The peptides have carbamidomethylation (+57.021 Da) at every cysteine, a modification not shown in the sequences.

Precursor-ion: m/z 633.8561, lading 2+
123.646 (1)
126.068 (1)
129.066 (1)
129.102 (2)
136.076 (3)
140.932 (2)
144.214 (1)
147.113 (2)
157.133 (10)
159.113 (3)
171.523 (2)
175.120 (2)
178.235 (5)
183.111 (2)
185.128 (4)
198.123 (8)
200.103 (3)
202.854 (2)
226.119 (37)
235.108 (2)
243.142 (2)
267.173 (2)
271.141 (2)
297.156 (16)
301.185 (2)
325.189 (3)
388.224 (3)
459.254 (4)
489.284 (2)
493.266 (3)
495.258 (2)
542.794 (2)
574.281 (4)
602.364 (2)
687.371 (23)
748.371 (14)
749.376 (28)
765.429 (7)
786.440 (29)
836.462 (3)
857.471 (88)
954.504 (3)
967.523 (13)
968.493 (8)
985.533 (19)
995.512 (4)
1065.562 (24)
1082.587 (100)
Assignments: 147.113 y1 | 301.185 y3 | 388.224 y4 | 459.254 y5 | 574.281 y6 | 687.371 y7 | 786.440 y8 | 857.471 y9 | 985.533 y10 | 493.266 y10 2+ | 1082.587 y11 | 185.128 b2 | 129.102 y1-H2O | 967.523 y10-H2O | 968.493 y10-NH3 | 1065.562 y11-NH3 | 157.133 a2 | 198.123 PQ-CO internal | 200.103 QA internal | 226.119 PQ internal | 297.156 PQA internal
Best hit: AIPQAVIDASGPK, 99%
Modifications: none
Calculated monoisotopic mass: 1265.6980 Da
Explained intensity: 79%
Bonds covered: 10 of 12
Taxon: Trichoplusia ni
Precursor neutral mass: 1265.698 Da

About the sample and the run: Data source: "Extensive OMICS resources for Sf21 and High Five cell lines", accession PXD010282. The study covers Spodoptera frugiperda and Trichoplusia ni. The digestion used trypsin. Multiply charged fragments may be listed at their singly charged m/z, since the data were charge-deconvoluted.